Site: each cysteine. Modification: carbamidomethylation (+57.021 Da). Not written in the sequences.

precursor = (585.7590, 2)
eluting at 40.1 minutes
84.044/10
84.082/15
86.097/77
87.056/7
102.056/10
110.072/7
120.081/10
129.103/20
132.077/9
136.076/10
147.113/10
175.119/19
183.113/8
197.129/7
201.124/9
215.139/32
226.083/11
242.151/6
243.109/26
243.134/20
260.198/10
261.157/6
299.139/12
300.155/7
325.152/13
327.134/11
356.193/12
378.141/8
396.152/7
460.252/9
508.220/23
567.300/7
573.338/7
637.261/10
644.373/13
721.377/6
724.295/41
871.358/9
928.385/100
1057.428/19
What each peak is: 175.119 (y1), 508.220 (y4), 637.261 (y5), 724.295 (y6), 871.358 (y7), 928.385 (y8), 1057.428 (y9), 243.134 (b2), 300.155 (b3), 215.139 (a2), 84.044 (Imm-E-H2O), 86.097 (Imm-L/I), 102.056 (Imm-E), 120.081 (Imm-F)
Candidate: LEGFSESMDR (confidence 0.99)
Modifications: none | Elemental formula: C48H75N13O19S | Precursor error: +1.0 ppm | Protein: Uncharacterized protein (FUT82_04485, A0A0B7GW31)

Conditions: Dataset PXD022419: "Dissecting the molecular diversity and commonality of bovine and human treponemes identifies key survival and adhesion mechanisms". The sample: organism: Treponema phagedenis; material: cell pellet. Digestion: trypsin. Source instrument: Q Exactive.